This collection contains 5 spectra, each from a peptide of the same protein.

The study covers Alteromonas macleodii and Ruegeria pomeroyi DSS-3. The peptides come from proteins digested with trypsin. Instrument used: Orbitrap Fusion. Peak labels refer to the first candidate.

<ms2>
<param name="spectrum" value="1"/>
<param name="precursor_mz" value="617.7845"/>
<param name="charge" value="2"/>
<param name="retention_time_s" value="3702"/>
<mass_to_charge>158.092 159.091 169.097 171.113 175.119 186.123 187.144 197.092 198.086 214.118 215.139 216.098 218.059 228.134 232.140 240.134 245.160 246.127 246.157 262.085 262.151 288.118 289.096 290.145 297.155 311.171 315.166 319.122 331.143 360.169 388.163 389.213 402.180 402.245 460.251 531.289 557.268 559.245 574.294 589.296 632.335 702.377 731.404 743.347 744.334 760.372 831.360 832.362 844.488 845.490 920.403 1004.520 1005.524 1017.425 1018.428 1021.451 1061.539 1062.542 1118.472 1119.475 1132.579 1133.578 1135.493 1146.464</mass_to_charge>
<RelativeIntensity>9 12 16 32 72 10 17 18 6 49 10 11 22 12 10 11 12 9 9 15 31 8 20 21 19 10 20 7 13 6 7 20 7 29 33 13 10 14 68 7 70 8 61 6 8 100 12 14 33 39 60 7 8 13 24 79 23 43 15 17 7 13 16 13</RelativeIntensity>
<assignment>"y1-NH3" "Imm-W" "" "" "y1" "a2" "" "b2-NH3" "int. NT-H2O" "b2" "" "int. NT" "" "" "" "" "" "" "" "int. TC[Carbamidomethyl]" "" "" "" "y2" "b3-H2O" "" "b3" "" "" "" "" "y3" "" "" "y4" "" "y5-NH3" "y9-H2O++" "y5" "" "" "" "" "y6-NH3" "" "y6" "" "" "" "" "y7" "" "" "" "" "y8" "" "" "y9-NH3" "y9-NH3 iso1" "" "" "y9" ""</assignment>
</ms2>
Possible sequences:
1. VNTC[Carbamidomethyl]WNAVDR: 0.99
Apparently also in the isolation window: VAGC[Carbamidomethyl]LVTEGVAR [z=2] - b2 171.113, b3 228.134, y2 246.157, b4 388.163, y4 402.245, y5 531.289, y6 632.335, y7 731.404, y8 844.488, y9 1004.520, y10 1061.539, y11 1132.579

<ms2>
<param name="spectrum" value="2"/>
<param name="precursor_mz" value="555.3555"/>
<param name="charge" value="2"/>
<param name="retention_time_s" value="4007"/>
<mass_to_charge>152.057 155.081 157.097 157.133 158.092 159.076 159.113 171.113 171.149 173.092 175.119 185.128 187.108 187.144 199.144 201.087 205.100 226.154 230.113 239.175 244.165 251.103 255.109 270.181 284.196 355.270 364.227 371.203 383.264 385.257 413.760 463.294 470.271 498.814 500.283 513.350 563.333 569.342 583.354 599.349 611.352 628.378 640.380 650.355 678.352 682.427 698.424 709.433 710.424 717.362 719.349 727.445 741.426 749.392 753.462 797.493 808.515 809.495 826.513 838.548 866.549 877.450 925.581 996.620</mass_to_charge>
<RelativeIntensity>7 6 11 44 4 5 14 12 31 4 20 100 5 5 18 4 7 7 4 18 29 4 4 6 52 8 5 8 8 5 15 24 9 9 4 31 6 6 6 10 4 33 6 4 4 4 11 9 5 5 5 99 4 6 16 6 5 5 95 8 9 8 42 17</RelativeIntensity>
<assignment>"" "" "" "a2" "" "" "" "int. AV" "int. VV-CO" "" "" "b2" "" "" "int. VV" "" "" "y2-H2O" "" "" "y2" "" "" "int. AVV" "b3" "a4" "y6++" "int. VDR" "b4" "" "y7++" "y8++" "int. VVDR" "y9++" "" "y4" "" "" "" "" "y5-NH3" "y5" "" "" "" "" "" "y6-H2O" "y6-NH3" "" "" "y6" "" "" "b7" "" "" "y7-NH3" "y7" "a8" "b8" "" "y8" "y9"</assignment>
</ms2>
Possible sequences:
1. LAVVVDRLPK: 0.99
Apparently also in the isolation window: TMQADAAVFR [z=2] - y1 175.119, y5 563.333, y6 678.352, y7 749.392, y8 877.450

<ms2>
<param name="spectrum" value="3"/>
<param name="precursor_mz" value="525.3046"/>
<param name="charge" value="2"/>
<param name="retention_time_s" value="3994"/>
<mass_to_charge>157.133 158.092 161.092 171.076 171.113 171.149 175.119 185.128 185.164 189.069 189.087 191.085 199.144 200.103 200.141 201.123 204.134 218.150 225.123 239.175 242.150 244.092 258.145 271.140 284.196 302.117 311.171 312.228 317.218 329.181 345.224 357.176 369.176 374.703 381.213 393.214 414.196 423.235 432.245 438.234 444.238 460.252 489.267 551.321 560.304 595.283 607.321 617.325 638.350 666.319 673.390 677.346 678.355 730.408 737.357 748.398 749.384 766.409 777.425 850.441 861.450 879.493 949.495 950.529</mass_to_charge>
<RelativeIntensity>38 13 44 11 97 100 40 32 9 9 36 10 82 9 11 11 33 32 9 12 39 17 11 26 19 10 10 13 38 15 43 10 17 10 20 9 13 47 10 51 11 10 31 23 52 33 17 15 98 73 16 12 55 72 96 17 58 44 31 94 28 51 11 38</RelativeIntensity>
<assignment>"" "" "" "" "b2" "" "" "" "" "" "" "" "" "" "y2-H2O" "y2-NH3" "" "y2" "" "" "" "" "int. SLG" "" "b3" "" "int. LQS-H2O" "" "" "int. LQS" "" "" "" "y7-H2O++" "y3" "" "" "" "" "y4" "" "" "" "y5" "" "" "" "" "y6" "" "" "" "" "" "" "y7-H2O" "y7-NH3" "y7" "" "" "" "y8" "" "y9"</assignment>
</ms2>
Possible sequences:
1. VALQSLGYAK: 0.99
Apparently also in the isolation window: TSMGLAGDLGK [z=2] - b2 189.087, y2 204.134, y3 317.218, y4 432.245, y5 489.267, y6 560.304, y7 673.390, y8 730.408, y9 861.450

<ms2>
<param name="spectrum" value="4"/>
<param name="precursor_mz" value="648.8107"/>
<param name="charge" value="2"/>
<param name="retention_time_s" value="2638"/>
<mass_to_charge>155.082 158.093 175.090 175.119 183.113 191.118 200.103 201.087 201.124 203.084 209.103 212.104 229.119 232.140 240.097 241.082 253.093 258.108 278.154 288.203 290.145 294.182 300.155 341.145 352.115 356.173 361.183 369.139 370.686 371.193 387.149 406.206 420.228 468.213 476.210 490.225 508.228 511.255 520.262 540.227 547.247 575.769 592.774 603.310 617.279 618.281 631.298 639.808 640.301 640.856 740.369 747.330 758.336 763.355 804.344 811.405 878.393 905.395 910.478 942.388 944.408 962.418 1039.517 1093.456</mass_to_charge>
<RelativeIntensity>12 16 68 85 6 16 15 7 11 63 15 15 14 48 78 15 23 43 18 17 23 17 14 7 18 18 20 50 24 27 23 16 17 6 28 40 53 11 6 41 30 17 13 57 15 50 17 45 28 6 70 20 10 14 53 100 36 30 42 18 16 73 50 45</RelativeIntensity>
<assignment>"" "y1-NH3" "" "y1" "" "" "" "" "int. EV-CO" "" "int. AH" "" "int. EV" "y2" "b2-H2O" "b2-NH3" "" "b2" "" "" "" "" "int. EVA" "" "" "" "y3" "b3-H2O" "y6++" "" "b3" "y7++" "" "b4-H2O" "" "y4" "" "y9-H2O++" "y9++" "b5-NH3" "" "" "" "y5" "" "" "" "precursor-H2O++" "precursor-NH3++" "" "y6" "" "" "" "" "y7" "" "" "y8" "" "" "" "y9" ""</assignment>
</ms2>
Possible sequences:
1. EQEVAHLEEGR: 0.99
Apparently also in the isolation window: AMMGTGEAAGEDR [z=2] - b2 203.084, y2 290.145, y4 476.210, y5 547.247, y6 618.281, y7 747.330, y8 804.344, y9 905.395, y10 962.418, y11 1093.456

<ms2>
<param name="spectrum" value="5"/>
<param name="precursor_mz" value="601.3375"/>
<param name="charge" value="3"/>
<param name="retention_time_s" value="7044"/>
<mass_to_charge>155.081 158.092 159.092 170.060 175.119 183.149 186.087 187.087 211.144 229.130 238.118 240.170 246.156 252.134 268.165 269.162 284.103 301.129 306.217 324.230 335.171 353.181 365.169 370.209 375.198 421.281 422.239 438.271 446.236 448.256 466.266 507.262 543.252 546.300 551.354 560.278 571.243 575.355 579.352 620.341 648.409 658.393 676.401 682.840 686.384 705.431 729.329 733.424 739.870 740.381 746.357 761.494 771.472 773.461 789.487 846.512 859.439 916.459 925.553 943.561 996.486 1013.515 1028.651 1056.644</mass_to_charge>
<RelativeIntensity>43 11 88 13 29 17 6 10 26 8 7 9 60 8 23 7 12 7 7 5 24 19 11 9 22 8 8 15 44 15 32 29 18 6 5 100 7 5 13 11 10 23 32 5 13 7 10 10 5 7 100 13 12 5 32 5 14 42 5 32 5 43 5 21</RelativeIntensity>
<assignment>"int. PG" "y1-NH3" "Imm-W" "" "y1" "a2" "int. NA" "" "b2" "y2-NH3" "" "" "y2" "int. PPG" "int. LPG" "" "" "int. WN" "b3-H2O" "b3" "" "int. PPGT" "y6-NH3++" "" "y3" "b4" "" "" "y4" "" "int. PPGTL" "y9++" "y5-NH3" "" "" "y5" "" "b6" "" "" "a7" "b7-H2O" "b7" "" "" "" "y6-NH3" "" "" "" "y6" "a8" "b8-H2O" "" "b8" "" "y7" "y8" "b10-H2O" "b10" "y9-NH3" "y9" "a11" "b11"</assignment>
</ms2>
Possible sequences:
1. LPLPPGTLPGLWNAEAR: 0.99

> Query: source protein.
Propionate--CoA ligase (prpE, Q5LPB4, Ruegeria pomeroyi).

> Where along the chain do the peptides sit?
VNTCWNAVDR (51-60), EQEVAHLEEGR (199-209), LPLPPGTLPGLWNAEAR (445-461), LAVVVDRLPK (574-583), VALQSLGYAK (620-629).

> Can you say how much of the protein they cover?
The peptides cover 58 of the 629 residues, i.e. 9%.